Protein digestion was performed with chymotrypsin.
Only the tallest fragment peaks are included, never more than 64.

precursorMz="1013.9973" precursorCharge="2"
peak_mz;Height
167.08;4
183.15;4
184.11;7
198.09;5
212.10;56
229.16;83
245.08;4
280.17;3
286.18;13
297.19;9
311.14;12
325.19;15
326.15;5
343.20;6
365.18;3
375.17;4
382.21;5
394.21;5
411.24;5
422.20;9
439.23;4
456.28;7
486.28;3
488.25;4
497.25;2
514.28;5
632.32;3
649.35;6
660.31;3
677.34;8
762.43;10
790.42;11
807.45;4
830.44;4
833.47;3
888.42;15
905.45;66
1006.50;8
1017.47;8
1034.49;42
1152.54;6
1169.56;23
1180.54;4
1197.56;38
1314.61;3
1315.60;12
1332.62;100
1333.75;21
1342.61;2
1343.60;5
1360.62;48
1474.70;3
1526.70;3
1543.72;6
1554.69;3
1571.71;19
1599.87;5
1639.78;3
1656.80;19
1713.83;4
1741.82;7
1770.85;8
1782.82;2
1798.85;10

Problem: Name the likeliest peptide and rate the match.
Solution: RTQQYIDEYYPNIGGPL
Estimated probability: 0.99

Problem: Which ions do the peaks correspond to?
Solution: 184.11 [internal-PN-CO]; 212.10 [internal-PN]; 229.16 [y2]; 245.08 [internal-DE]; 286.18 [y3]; 325.19 [y4-H2O]; 343.20 [y4]; 375.17 [internal-YPN]; 382.21 [internal-PNIG]; 439.23 [internal-PNIGG]; 456.28 [y5]; 486.28 [a4]; 488.25 [internal-YPNI]; 497.25 [b4-NH3]; 514.28 [b4]; 649.35 [a5]; 660.31 [b5-NH3]; 677.34 [b5]; 762.43 [a6]; 790.42 [b6]; 830.44 [y8]; 888.42 [b7-NH3]; 905.45 [b7]; 1006.50 [a8]; 1017.47 [b8-NH3]; 1034.49 [b8]; 1169.56 [a9]; 1180.54 [b9-NH3]; 1197.56 [b9]; 1332.62 [a10]; 1342.61 [b10-H2O]; 1343.60 [b10-NH3]; 1360.62 [b10]; 1543.72 [a12]; 1554.69 [b12-NH3]; 1571.71 [b12]; 1713.83 [a14]; 1741.82 [b14]; 1770.85 [a15]; 1798.85 [b15]

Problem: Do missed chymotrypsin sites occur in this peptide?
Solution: The missed-cleavage count is 2, with no cut after Y5 and Y9.

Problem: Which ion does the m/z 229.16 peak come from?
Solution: The peak at m/z 229.16 belongs to y2, i.e. the last 2 residues (PL), charge 1+.

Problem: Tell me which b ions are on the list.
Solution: b4, b5, b6, b7, b8, b9, b10, b12, b14 and b15.

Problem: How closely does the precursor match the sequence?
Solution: Theoretical m/z = 1013.9971, thus error = +0.2 ppm.